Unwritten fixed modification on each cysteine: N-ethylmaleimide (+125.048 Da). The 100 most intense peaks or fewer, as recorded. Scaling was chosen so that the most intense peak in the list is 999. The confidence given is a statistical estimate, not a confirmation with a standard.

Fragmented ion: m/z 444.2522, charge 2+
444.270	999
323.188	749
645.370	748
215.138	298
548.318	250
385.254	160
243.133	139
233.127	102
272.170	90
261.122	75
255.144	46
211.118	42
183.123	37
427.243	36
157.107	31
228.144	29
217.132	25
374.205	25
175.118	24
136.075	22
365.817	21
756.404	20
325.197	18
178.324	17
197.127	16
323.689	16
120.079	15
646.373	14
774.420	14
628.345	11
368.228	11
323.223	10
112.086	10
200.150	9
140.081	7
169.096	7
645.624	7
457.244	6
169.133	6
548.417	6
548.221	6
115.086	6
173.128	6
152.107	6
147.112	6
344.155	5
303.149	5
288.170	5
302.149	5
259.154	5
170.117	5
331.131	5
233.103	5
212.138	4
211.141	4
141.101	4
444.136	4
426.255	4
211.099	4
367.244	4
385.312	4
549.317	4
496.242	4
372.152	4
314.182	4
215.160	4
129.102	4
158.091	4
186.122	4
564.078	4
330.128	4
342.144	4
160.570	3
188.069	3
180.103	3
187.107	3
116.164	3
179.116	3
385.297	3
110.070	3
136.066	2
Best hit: LEPYLPR
Certainty: high
Molecular formula: C42H66N10O11 | Theoretical neutral mass: 886.4913 Da | Backbone bonds with an ion: 5 of 6 | Observed mass: 886.490 Da | Order not fixed by the main ion series: L1-E2
Interpreted peaks: y1 at 175.118; y2 at 272.170; y3 at 385.254; y4 at 548.318; y5 at 645.370; y5 2+ at 323.188; b2 at 243.133; y1-H2O at 157.107; y1-NH3 at 158.091; y2-NH3 at 255.144; y3-H2O at 367.244; y3-NH3 at 368.228; y5-NH3 at 628.345; y6-H2O at 756.404; a2 at 215.138; internal PY-CO at 233.127; internal PY at 261.122; internal PYL at 374.205; imm R-NH3 at 112.086; imm Y at 136.075; y5 2+ 13C at 323.689; y4 13C at 549.317; y5 13C at 646.373

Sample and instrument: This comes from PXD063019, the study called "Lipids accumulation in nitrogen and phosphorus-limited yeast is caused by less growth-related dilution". Species in the dataset: Yarrowia lipolytica and Rhodotorula toruloides. Sample details: strain: IFO0880; material: cells; method: label-free data-dependent acquisition, Orbitrap Fusion Lumos. The sample was digested using trypsin. Fragmentation: HCD.